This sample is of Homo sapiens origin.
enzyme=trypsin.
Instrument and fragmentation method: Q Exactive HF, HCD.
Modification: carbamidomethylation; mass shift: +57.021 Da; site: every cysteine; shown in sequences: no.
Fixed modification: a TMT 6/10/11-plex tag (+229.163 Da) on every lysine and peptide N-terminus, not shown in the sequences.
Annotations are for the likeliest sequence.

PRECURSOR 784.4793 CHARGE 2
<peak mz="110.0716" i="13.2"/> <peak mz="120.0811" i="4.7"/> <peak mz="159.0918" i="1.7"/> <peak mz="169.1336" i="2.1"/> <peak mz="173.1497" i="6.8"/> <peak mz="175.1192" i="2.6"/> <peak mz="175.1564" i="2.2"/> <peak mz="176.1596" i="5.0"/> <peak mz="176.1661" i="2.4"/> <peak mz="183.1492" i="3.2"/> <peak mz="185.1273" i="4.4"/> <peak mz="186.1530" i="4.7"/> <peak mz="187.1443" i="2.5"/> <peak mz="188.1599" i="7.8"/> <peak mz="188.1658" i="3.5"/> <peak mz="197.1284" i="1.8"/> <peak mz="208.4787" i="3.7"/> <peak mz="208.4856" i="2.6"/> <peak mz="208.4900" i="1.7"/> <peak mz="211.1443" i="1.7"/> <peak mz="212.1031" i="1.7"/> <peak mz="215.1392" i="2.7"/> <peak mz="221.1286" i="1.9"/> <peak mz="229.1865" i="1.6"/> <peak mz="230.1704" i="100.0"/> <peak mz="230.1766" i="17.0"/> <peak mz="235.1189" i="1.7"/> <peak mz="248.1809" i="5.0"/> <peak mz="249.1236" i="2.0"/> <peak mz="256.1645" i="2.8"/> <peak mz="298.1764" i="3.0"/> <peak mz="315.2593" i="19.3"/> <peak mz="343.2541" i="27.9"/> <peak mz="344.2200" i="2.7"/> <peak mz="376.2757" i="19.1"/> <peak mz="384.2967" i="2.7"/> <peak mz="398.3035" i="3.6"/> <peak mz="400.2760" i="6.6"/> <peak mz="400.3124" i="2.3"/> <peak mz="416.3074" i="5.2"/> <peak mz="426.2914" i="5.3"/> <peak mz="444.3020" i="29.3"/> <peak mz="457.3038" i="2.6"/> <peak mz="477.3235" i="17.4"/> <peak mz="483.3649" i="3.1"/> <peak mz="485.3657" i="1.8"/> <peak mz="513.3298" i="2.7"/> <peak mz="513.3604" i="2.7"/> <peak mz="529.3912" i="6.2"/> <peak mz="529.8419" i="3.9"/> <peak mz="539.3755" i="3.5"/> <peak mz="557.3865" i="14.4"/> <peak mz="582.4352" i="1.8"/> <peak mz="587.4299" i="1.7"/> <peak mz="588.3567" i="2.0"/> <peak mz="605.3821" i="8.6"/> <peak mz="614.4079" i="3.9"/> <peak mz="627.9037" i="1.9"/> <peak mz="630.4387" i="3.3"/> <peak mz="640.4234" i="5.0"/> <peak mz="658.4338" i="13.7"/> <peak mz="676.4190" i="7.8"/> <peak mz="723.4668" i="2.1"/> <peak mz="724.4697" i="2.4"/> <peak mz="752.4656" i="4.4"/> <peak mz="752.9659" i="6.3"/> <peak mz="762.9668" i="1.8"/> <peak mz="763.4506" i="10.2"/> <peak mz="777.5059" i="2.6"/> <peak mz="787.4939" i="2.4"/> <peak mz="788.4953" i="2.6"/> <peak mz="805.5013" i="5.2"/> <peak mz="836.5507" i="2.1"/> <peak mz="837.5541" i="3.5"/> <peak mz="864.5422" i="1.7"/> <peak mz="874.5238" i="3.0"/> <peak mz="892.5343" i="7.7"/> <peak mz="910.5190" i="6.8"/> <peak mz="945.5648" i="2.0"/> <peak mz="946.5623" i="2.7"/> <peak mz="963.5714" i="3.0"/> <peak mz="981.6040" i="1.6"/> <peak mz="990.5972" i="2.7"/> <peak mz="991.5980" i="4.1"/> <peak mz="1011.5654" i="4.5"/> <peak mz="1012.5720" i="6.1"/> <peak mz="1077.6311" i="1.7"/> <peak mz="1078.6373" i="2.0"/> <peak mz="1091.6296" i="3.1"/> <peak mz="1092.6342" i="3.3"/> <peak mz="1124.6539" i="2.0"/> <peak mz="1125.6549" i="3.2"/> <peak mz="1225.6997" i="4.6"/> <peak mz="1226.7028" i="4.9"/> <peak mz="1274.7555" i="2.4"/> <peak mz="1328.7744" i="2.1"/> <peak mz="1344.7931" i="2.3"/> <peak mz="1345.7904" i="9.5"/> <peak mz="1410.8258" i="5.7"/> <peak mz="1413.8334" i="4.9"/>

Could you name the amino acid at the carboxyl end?
K, lysine.

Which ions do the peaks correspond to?
- 376.2757: y1 +K
- 477.3235: y2 +T
- 605.3821: y3 +Q
- 676.4190: y4 +A
- 763.4506: y5 +S
- 910.5190: y6 +F
- 1011.5654: y7 +T
- 1124.6539: y8 +L
- 1225.6997: y9 +T
- 343.2541: b1 +L
- 444.3020: b2 +T
- 557.3865: b3 +L
- 658.4338: b4 +T
- 805.5013: b5 +F
- 892.5343: b6 +S
- 963.5714: b7 +A
- 1091.6296: b8 +Q
- 588.3567: y3-NH3
- 426.2914: b2-H2O
- 539.3755: b3-H2O
- 640.4234: b4-H2O
- 787.4939: b5-H2O
- 874.5238: b6-H2O
- 945.5648: b7-H2O
- 315.2593: a1
- 416.3074: a2
- 529.3912: a3
- 630.4387: a4
- 777.5059: a5
- 864.5422: a6
- 187.1443: TL-CO internal
- 197.1284: TL-H2O internal
- 215.1392: TL internal
- 221.1286: TF-CO internal
- 249.1236: TF internal
- 120.0811: Imm-F
- 230.1704: cleaved tag
- 1092.6342: b8 isotope
- 1226.7028: y9 isotope

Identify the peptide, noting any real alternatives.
{"LTLTFSAQTK": "high"}